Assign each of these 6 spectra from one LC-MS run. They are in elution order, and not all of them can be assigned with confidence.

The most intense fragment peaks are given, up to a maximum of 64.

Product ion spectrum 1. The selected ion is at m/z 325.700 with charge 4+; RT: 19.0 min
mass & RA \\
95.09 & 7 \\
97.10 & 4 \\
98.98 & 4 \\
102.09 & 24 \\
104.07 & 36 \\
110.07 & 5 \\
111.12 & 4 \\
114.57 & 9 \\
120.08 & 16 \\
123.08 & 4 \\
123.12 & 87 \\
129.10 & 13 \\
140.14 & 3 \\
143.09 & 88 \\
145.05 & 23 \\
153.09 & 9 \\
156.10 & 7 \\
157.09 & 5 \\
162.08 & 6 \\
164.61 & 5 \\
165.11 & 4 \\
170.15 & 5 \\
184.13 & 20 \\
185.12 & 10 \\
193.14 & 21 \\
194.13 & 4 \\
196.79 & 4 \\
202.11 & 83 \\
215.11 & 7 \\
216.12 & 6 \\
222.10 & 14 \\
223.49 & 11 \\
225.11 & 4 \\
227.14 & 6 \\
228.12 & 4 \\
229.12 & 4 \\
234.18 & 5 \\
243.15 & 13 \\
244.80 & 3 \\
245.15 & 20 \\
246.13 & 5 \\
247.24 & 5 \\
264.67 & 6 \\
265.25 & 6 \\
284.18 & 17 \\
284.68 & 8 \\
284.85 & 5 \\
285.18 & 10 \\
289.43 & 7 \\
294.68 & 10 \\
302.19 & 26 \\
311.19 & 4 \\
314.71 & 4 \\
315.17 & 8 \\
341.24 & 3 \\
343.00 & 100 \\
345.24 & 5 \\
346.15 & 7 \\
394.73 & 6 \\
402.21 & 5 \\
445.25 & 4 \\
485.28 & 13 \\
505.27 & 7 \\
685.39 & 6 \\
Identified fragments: -
Leading candidate: unknown

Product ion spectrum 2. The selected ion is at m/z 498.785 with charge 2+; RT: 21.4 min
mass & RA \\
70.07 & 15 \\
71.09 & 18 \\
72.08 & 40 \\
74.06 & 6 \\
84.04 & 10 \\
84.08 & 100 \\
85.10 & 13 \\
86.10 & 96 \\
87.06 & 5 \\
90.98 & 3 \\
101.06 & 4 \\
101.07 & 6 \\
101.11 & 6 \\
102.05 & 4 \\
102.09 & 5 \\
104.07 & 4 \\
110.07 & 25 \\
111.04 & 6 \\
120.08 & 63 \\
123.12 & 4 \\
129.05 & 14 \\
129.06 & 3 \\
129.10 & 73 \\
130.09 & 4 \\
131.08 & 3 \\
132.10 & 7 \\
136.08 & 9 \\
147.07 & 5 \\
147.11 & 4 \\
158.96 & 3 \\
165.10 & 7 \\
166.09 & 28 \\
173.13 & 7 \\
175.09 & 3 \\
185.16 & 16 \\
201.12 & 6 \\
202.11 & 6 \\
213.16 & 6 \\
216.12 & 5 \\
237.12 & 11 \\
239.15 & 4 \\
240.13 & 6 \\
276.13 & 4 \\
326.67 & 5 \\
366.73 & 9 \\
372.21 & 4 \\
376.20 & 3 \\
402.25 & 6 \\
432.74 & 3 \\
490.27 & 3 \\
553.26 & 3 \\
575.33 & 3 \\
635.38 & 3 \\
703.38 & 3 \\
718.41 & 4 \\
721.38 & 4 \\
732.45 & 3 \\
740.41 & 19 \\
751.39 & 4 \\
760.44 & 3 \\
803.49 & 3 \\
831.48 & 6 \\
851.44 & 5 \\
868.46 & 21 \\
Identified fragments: 166.09: y1, 237.12: y2, 740.41: y6, 868.46: y7, 760.44: b6, 831.48: b7, 575.33: y5-H2O, 851.44: y7-NH3, 239.15: b2-H2O, 240.13: b2-NH3, 372.21: b6-NH3++, 101.11: a1, 732.45: a6, 803.49: a7, 490.27: parent-NH3++, 84.04: immonium Q-NH3, 84.08: immonium K-NH3, 86.10: immonium L/I, 101.07: immonium Q, 120.08: immonium F
Leading candidate: KQFRSIAF (good)
Share of listed intensity explained: 51%; Cleavages seen: 4 of 7

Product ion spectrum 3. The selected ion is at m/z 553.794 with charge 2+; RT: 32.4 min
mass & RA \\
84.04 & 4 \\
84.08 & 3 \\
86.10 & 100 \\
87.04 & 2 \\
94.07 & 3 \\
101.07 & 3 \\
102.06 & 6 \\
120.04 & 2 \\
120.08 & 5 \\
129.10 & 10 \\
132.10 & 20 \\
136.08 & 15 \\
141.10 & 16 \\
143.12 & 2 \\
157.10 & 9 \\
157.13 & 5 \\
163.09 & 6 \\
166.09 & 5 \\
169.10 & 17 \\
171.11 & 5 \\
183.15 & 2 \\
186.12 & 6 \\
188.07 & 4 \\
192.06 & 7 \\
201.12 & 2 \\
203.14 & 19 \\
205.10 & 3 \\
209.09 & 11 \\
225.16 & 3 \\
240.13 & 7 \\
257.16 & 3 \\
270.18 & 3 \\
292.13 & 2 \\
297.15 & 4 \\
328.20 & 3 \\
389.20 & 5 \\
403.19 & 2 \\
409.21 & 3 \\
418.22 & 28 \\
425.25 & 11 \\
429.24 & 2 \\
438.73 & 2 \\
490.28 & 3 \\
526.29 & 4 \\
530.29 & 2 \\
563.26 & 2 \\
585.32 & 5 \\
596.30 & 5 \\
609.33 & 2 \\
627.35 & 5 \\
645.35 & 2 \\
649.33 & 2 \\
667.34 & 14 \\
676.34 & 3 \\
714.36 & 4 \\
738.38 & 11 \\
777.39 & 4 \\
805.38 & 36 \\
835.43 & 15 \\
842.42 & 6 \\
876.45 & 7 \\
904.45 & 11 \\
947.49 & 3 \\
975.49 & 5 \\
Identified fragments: 132.10: y1, 203.14: y2, 292.13: b2, 563.26: b4, 676.34: b5, 805.38: b6, 403.19: b6++, 904.45: b7, 975.49: b8, 777.39: a6, 876.45: a7, 947.49: a8, 143.12: int(VA-CO), 171.11: int(VA), 84.04: immonium E-H2O, 86.10: immonium L/I, 101.07: immonium Q, 102.06: immonium E, 136.08: immonium Y
Leading candidate: YQRDLEVAL (good)
Share of listed intensity explained: 48%; Cleavages seen: 6 of 8

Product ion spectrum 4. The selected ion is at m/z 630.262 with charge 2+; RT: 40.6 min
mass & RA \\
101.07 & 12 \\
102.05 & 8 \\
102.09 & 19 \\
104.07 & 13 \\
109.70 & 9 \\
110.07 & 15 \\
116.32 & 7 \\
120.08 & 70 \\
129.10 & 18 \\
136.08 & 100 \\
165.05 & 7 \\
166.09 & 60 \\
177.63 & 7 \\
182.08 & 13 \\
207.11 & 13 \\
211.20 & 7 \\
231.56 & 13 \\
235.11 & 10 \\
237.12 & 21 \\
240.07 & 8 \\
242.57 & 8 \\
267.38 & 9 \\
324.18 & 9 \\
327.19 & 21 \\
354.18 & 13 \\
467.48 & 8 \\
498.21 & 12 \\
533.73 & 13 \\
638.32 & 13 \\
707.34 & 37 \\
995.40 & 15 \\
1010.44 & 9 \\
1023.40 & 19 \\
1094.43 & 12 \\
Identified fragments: -
Leading candidate: none found

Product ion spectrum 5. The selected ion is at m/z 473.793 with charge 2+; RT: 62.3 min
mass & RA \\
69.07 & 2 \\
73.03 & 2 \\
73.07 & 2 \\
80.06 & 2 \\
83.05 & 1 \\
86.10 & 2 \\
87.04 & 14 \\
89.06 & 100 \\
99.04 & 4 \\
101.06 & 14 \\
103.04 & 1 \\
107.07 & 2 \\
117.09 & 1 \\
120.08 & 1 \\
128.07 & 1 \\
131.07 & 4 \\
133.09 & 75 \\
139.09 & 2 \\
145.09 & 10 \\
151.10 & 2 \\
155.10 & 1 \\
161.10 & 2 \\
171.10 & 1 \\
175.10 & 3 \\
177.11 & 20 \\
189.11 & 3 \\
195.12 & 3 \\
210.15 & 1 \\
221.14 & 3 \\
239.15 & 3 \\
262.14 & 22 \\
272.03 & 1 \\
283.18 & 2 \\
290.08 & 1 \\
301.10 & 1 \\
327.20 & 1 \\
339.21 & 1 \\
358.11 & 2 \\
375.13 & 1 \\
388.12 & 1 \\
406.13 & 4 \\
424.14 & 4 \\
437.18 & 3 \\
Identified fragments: -
Leading candidate: none found

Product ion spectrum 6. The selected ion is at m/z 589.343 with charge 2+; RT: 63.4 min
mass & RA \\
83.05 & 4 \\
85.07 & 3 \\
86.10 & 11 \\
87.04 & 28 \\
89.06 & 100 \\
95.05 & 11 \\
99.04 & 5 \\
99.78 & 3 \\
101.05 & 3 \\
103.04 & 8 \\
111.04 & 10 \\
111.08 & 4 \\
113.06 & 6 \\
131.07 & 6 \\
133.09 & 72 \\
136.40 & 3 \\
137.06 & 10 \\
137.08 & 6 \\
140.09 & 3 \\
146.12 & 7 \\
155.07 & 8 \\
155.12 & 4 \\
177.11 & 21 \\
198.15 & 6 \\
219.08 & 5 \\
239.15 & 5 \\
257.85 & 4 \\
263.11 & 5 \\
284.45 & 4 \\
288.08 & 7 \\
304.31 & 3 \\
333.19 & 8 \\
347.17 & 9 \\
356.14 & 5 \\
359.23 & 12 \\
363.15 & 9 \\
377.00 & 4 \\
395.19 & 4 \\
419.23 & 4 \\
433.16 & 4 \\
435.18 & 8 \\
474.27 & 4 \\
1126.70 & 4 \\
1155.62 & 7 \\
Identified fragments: -
Leading candidate: unknown

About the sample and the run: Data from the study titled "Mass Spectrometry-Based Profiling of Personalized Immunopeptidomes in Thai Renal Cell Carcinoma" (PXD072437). Sample: Homo sapiens. Immunopeptidomes of renal cell carcinoma tumours from 13 patients were profiled to find tumour-specific HLA class I ligands and neoantigens. Patient exome sequencing gave personalised protein databases. Peptides were identified by database search and de novo sequencing, and each tumour's peptides were fractionated and run as a fraction series. Proteolytic digestion was not part of the sample preparation. Source instrument: Q Exactive HF.